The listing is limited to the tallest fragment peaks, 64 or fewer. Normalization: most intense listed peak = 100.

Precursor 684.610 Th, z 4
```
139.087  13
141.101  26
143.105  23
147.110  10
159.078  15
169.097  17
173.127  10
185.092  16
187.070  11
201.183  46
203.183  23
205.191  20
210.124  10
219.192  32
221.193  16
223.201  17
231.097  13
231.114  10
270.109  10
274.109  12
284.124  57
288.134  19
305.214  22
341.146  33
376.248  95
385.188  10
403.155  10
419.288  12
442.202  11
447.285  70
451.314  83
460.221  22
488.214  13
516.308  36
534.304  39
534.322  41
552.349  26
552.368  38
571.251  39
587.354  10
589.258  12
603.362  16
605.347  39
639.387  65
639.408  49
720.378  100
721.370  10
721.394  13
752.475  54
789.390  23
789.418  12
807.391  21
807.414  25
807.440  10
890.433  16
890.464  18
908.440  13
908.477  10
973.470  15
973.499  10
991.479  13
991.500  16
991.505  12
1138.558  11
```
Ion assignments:
141.101 → internal PA-CO
159.078 → internal AS
169.097 → internal PA
187.070 → internal AD
231.097 → internal TE
284.124 → internal PAD
305.214 → cleaved tag
341.146 → internal PADG
376.248 → b1+
419.288 → a2+
447.285 → b2+
451.314 → y1+
488.214 → internal PADGF
516.308 → b3-H2O+
534.322 → b3+
552.368 → y2+
587.354 → b4-H2O+
589.258 → internal PADGFT
605.347 → b4+
639.408 → y3+
720.378 → b5+
752.475 → y4+
789.418 → b6-H2O+
807.414 → b6+
890.464 → b7-H2O+
908.477 → b7+
991.500 → b8-H2O+
1138.558 → b9+
Top candidate: [+304.2054]-AASADSTTEGTPADGFTVLSTK[+304.2054] (confidence 0.99)
Modifications: an iTRAQ 8-plex tag on the N-terminus and an iTRAQ 8-plex tag on K22
Elemental formula: C103[13C]14H191N29[15N]2O43
Explained intensity: 58%
Bonds covered: 12 of 21
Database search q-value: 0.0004
Protein match: Macro domain-containing protein (MACROH2A1, A0ABI7XP10)
Residues: 176-197
Species: Felis catus
Observed mass: 2734.411 Da
Order not shown by the fragments: T8-E9, G10-V18

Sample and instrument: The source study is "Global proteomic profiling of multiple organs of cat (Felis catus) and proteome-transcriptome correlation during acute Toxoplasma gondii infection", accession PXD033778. Species of origin: Felis catus. The sample: time: 7 days post-infection. Digestion enzyme: trypsin. The data come from TripleTOF 5600.